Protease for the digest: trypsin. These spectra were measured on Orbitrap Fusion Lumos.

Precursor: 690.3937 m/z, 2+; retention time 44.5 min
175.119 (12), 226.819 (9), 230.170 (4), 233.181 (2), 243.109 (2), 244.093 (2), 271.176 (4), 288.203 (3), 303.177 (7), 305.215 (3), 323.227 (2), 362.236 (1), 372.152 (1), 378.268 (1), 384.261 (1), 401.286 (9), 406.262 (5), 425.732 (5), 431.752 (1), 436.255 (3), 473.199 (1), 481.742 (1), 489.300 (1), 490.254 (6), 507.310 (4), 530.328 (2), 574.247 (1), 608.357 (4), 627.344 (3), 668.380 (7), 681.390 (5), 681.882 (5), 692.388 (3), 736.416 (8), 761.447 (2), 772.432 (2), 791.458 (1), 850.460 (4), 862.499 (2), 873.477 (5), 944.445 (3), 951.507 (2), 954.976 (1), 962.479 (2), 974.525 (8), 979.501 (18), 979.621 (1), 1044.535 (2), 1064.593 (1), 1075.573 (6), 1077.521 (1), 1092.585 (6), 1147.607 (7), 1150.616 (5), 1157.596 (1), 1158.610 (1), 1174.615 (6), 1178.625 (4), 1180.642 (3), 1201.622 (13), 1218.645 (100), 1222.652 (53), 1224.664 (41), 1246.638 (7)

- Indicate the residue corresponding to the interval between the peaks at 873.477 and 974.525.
  The gap comes to 101.048. The residue that fits is threonine (T), residue mass 101.048.

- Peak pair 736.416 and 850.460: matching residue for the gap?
  Here the gap is 114.044, a match for asparagine (N) with its residue mass of 114.043.

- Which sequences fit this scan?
  [TMTpro]-TTTQNEILR (almost certain)

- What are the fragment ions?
  175.119 -> y1; 288.203 -> y2; 401.286 -> y3; 530.328 -> y4; 772.432 -> y6; 873.477 -> y7; 974.525 -> y8; 406.262 -> b1; 507.310 -> b2; 608.357 -> b3; 736.416 -> b4; 850.460 -> b5; 979.501 -> b6; 1092.585 -> b7; 271.176 -> y2-NH3; 384.261 -> y3-NH3; 627.344 -> y5-NH3; 489.300 -> b2-H2O; 962.479 -> b6-NH3; 378.268 -> a1; 951.507 -> a6; 1064.593 -> a7; 681.390 -> parent-H2O(2+); 681.882 -> parent-NH3(2+); 372.152 -> internal QNE; 473.199 -> internal TQNE; 305.215 -> tag ion

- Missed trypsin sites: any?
  Missed cleavages: none.

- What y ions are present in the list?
  y1, y2, y3, y4, y6, y7 and y8.

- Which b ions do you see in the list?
  b1, b2, b3, b4, b5, b6 and b7.

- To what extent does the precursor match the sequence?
  The error is -0.9 ppm relative to the theoretical m/z of 690.3943.